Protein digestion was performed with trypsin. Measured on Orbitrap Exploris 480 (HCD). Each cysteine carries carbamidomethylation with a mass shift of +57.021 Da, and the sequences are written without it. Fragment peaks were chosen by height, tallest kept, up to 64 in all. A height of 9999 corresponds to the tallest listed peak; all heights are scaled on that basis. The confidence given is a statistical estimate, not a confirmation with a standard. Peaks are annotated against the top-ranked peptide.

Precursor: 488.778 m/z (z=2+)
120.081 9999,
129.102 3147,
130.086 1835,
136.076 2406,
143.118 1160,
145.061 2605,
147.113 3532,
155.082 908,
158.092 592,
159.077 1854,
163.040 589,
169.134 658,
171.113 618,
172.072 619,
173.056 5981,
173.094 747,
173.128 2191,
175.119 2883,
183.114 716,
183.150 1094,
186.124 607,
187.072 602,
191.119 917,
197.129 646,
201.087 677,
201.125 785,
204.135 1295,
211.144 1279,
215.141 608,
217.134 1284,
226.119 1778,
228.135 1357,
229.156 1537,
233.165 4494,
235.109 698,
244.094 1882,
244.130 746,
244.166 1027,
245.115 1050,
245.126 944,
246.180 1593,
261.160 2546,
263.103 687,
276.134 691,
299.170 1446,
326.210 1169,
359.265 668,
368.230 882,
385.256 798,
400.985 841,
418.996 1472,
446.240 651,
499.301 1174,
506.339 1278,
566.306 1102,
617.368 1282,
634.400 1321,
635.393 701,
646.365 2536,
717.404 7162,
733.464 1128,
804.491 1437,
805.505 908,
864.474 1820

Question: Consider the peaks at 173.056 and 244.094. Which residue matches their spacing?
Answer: The residue matching the gap of 71.038 is alanine (A), residue mass 71.037.

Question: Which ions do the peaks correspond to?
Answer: {"F immonium": 120.081, "y1-H2O": 129.102, "y1-NH3": 130.086, "a1": 145.061, "y1": 147.113, "b1": 173.056, "y2-NH3": 229.156, "b2": 244.094, "y2": 246.180, "int(AVQ)": 299.170, "y3": 359.265, "int(AVQF)": 446.240, "y4": 506.339, "y5-NH3": 617.368, "y5": 634.400, "y6": 733.464, "y7": 804.491}

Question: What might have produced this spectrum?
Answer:
1. (carb)-EAVQFLVK (confidence 90%)